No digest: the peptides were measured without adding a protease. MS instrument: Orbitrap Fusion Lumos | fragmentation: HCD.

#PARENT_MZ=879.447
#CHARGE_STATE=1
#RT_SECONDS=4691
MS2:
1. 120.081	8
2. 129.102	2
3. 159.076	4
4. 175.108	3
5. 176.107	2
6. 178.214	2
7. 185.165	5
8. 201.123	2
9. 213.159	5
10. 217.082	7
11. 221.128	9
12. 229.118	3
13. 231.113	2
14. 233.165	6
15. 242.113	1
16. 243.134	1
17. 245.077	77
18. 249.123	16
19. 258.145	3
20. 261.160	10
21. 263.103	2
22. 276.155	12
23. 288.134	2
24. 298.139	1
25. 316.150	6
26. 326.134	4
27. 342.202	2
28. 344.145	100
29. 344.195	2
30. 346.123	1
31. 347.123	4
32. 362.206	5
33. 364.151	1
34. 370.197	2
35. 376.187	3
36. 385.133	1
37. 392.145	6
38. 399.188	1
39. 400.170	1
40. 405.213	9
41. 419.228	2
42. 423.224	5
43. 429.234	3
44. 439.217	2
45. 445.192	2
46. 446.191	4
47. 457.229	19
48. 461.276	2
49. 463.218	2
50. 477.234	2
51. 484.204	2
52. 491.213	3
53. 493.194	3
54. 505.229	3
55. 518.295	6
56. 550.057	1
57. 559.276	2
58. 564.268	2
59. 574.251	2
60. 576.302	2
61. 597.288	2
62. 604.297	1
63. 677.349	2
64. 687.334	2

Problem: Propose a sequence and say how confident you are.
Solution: DEVLFTGV
P(correct): 99%

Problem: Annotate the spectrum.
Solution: 120.081 [immonium F]; 159.076 [int. TG]; 175.108 [y2]; 185.165 [int. VL-CO]; 201.123 [int. EV-CO]; 213.159 [int. VL]; 217.082 [a2]; 221.128 [int. FT-CO]; 229.118 [int. EV]; 231.113 [int. FT-H2O]; 233.165 [int. LF-CO]; 245.077 [b2]; 249.123 [int. FT]; 258.145 [y3-H2O]; 261.160 [int. LF]; 276.155 [y3]; 316.150 [a3]; 342.202 [int. EVL]; 344.145 [b3]; 344.195 [int. LFT-H2O]; 362.206 [int. LFT]; 405.213 [y4-H2O]; 419.228 [int. LFTG]; 423.224 [y4]; 429.234 [a4]; 439.217 [b4-H2O]; 457.229 [b4]; 461.276 [int. VLFT]; 518.295 [y5-H2O]; 576.302 [a5]; 604.297 [b5]; 687.334 [b6-H2O]

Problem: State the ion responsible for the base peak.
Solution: The signal at m/z 344.145 is annotated b3: the first 3 residues (DEV), charge 1+.

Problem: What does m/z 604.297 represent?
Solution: m/z 604.297 is b5: the first 5 residues (DEVLF), charge 1+.

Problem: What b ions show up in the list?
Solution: b2, b3, b4 and b5.